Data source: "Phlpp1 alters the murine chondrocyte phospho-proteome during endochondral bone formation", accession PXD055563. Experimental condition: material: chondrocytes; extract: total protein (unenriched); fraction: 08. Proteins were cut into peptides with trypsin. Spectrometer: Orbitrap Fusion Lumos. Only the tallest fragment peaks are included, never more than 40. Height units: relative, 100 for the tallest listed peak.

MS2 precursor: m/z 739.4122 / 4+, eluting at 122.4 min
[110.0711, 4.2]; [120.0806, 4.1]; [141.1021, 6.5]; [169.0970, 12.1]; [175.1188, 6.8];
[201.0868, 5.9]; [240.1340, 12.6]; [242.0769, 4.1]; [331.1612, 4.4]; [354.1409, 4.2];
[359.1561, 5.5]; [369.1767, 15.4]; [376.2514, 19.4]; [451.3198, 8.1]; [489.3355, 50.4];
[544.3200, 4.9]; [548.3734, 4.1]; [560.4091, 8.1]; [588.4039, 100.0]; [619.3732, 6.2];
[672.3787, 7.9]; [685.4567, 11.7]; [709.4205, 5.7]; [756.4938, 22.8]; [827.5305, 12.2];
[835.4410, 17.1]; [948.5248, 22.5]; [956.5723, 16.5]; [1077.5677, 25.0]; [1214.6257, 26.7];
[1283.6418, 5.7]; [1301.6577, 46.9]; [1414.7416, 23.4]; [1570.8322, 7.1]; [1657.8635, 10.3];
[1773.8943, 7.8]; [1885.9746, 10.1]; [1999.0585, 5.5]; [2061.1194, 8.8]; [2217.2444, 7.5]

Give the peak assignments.
m/z 110.0711: H immonium
m/z 141.1021: internal-PA-CO
m/z 169.0970: internal-PA
m/z 175.1188: y(1)
m/z 201.0868: internal-AE
m/z 240.1340: internal-PAA
m/z 354.1409: internal-SHE
m/z 359.1561: internal-DSGV
m/z 369.1767: internal-PAAE
m/z 376.2514: b(1)
m/z 489.3355: b(2)
m/z 544.3200: y(4)
m/z 560.4091: a(3)
m/z 588.4039: b(3)
m/z 672.3787: y(5)
m/z 685.4567: b(4)
m/z 756.4938: b(5)
m/z 827.5305: b(6)
m/z 835.4410: y(6)
m/z 948.5248: y(7)
m/z 956.5723: b(7)
m/z 1077.5677: y(8)
m/z 1214.6257: y(9)
m/z 1283.6418: y(10)-H2O
m/z 1301.6577: y(10)
m/z 1414.7416: y(11)
m/z 1570.8322: y(13)
m/z 1657.8635: y(14)
m/z 1885.9746: y(16)
m/z 1999.0585: y(17)

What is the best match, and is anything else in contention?
(tmtpro)-ALVPAAELLDSGVISHELYQQLQR (0.99)

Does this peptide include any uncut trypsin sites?
No missed cleavages.